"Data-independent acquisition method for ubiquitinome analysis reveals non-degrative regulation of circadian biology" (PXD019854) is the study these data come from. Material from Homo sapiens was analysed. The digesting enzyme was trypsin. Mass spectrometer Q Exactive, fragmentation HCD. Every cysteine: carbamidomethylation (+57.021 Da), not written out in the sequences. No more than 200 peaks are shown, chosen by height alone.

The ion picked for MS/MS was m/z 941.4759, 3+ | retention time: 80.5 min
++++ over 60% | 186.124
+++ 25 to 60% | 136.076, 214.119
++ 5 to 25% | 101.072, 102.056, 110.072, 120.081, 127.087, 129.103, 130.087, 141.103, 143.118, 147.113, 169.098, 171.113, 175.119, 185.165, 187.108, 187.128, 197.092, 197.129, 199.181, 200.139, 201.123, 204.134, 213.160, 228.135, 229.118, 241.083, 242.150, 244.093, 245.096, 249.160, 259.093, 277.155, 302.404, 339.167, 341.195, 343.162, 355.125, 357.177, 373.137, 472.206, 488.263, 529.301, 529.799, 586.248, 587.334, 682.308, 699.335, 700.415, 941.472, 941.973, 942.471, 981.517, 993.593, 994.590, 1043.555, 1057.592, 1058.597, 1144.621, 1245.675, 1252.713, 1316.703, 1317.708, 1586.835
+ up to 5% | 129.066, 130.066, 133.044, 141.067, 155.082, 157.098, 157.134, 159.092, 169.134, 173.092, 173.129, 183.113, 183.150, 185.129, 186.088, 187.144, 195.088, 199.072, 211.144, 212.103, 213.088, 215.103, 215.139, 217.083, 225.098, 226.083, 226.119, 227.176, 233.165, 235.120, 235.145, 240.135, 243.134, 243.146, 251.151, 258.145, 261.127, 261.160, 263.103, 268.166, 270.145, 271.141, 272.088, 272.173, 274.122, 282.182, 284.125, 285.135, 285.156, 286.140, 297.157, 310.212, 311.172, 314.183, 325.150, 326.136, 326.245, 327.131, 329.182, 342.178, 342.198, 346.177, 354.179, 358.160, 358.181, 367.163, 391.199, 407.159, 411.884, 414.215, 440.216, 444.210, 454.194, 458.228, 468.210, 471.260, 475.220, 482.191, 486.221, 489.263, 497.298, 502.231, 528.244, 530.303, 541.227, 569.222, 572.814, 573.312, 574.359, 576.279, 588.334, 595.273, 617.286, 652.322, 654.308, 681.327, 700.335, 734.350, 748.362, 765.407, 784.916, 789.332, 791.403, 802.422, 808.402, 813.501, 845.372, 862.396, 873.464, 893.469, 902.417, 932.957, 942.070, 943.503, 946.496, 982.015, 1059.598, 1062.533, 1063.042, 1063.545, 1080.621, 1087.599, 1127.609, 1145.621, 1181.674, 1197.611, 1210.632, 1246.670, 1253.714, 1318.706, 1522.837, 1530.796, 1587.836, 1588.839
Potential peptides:
#1 NVEENLYSSSLGGGVATSPM[Oxidation]LIVFHGK, probability 0.99
Mods: oxidation on M20; Formula: C124H196N32O41S; Calculated mass: 2821.3956 Da; Bond coverage: 19 of 26; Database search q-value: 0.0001; Protein match: Glycosyltransferase 8 domain-containing protein 2 (GLT8D2, Q9H1C3); Location: 254-280; Precursor neutral mass: 2821.406 Da
Interpreted peaks: 102.056 [E immonium]; 110.072 [H immonium]; 120.081 [F immonium]; 129.103 [y(1)-H2O]; 130.087 [y(1)-NH3]; 136.076 [Y immonium]; 143.118 [internal-LG-CO]; 147.113 [y(1)]; 155.082 [internal-AT-H2O]; 157.098 [internal-GV]; 171.113 [internal-LG]; 173.092 [internal-AT]; 173.129 [internal-SL-CO]; 183.113 [internal-SL-H2O]; 185.165 [internal-IV-CO]; 186.124 [a(2)]; 187.108 [y(2)-NH3]; 187.128 [a(2) iso1]; 195.088 [internal-HG]; 197.092 [b(2)-NH3]; 199.181 [internal-LI-CO]; 200.139 [internal-NL-CO]; 201.123 [internal-SL]; 204.134 [y(2)]; 213.160 [internal-IV]; 214.119 [b(2)]; 226.083 [internal-EN-H2O]; 227.176 [internal-LI]; 228.135 [internal-NL]; 229.118 [internal-VE]; 240.135 [internal-SLG-H2O]; 241.083 [internal-EE-H2O]; 244.093 [internal-EN]; 245.096 [internal-PM[Oxidation]]; 249.160 [internal-LY-CO]; 258.145 [internal-SLG]; 259.093 [internal-EE]; 261.127 [internal-M[Oxidation]L]; 271.141 [internal-GGGV]; 277.155 [internal-LY]; 285.135 [internal-FH]; 285.156 [internal-LGGG]; 286.140 [internal-TSP]; 325.150 [b(3)-H2O]; 326.136 [b(3)-NH3]; 326.245 [internal-LIV]; 329.182 [internal-GVAT]; 339.167 [internal-ENL-H2O]; 341.195 [y(3)]; 342.198 [y(3) iso1]; 343.162 [b(3)]; 355.125 [internal-EEN-H2O]; 357.177 [internal-ENL]; 358.160 [internal-VEE]; 358.181 [internal-PM[Oxidation]L]; 373.137 [internal-EEN]; 391.199 [internal-NLY]; 444.210 [a(4)]; 454.194 [b(4)-H2O]; 472.206 [b(4)]; 486.221 [internal-EENL]; 488.263 [y(4)]; 489.263 [y(4) iso1]; 497.298 [y(9)-CH4SO++]; 529.301 [y(9)++]; 529.799 [y(9)++ iso1]; 530.303 [y(9)++ iso2]; 569.222 [b(5)-NH3]; 572.814 [y(10)++]; 573.312 [y(10)++ iso1]; 586.248 [b(5)]; 587.334 [y(5)]; 588.334 [y(5) iso1]; 681.327 [b(6)-H2O]; 682.308 [b(6)-NH3]; 699.335 [b(6)]; 700.335 [b(6) iso1]; 700.415 [y(6)]; 765.407 [y(15)++]; 784.916 [y(16)-H2O++]; 813.501 [y(7)]; 845.372 [b(7)-NH3]; 862.396 [b(7)]; 941.472 [parent+++]; 943.503 [y(8)-NH3]; 993.593 [y(9)-CH4SO]; 994.590 [y(9)-CH4SO iso1]; 1057.592 [y(9)]; 1058.597 [y(9) iso1]; 1059.598 [y(9) iso2]; 1062.533 [y(21)++]; 1063.042 [y(21)++ iso1]; 1063.545 [y(21)++ iso2]; 1080.621 [y(10)-CH4SO]; 1127.609 [y(10)-NH3]; 1144.621 [y(10)]; 1145.621 [y(10) iso1]; 1181.674 [y(11)-CH4SO]; 1245.675 [y(11)]; 1246.670 [y(11) iso1]; 1252.713 [y(12)-CH4SO]; 1253.714 [y(12)-CH4SO iso1]; 1316.703 [y(12)]; 1317.708 [y(12) iso1]; 1318.706 [y(12) iso2]; 1522.837 [y(16)-CH4SO]; 1586.835 [y(16)]; 1587.836 [y(16) iso1]; 1588.839 [y(16) iso2]